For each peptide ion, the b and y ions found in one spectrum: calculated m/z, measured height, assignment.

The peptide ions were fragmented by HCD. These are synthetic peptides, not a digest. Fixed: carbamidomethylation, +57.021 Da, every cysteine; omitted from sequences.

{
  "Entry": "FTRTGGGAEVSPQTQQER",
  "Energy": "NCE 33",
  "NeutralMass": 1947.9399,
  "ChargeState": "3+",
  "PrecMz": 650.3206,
  "mz": [175.12,249.12,304.16,374.69,395.20,405.22,432.22,439.21,443.72,487.24,488.75,532.26,560.28,620.32,661.33,677.34,748.37,789.38,877.42,886.44,973.47,976.48,1063.52,1072.54],
  "I": [9,1,3,3,2,2,8,12,69,10,5,8,10,2,36,6,21,18,86,100,40,17,27,5],
  "ann": ["y1","b2","y2","b8^2","y6^2","b3","y3","b9^2","y7^2","y8^2","b10^2","b11^2","y4","b6","y5","b7","b8","y6","b9","y7","y8","b10","b11","y9"]
}

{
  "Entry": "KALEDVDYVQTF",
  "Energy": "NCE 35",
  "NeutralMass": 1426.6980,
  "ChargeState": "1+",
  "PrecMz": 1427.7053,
  "mz": [166.09,200.14,267.13,313.22,395.19,442.27,494.26,557.29,656.36,771.39,871.42,934.45,1033.52,1161.58,1262.63],
  "I": [5,7,3,23,6,32,4,65,67,100,2,71,63,20,8],
  "ann": ["y1","b2","y2","b3","y3","b4","y4","b5","b6","b7","y7","b8","b9","b10","b11"]
}

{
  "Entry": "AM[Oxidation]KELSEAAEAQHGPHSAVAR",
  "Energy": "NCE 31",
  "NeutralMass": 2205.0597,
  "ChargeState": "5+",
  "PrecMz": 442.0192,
  "mz": [175.12,219.08,238.61,246.16,311.17,320.68,338.67,345.22,347.17,369.21,377.53,397.72,403.19,416.26,420.55,444.23,466.25,467.90,476.22,503.29,510.92,530.28,539.93,565.79,589.30,630.32,640.35,665.83,676.33,701.35,737.41,794.43,805.38,931.49],
  "I": [31,14,5,20,8,16,6,37,6,7,15,45,8,26,26,74,100,57,28,54,11,15,11,97,18,67,9,58,9,35,30,48,6,13],
  "ann": ["y1","b2","b4^2","y2","y9^3","y6^2","b6^2","y3","b3","y7^2","y11^3","y8^2","b7^2","y4","y12^3","y13^3","y9^2","y14^3","b4","y5","y15^3","y10^2","y16^3","y11^2","b5","y12^2","y6","y13^2","b6","y14^2","y7","y8","b7","y9"]
}

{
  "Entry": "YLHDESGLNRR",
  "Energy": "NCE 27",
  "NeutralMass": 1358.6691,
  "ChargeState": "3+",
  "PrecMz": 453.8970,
  "mz": [175.12,277.15,308.19,351.70,414.21,416.23,473.74,529.24,542.27,593.29,598.81,658.28,702.40,802.34,831.44],
  "I": [2,5,1,5,4,14,31,1,100,1,16,1,1,1,1],
  "ann": ["y1","b2","y5^2","y6^2","b3","y7^2","y8^2","b4","y9^2","b10^2","y10^2","b5","y6","b7","y7"]
}

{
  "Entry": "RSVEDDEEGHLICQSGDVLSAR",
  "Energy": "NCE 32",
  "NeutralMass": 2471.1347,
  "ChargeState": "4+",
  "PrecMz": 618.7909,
  "mz": [167.10,175.12,223.64,246.16,273.17,333.19,343.21,416.18,446.27,472.25,504.92,545.34,577.74,585.92,587.28,634.28,660.37,690.82,702.31,717.39,770.84,804.42,821.40,831.35,834.87,878.38,906.89,932.48,960.39,964.41,1013.94,1017.41,1154.47,1267.55,1380.64],
  "I": [1,15,3,7,4,58,7,1,100,8,2,39,72,4,11,68,28,61,15,44,26,25,4,6,13,2,3,2,3,23,3,6,4,4,5],
  "ann": ["y3^2","y1","y4^2","y2","y5^2","y3","b3","b7^2","y4","b4","y14^3","y5","b10^2","b15^3","b5","b11^2","y6","b12^2","b6","y7","b13^2","y8","y15^2","b7","b14^2","b15^2","b16^2","y9","b8","b17^2","b18^2","b9","b10","b11","b12"]
}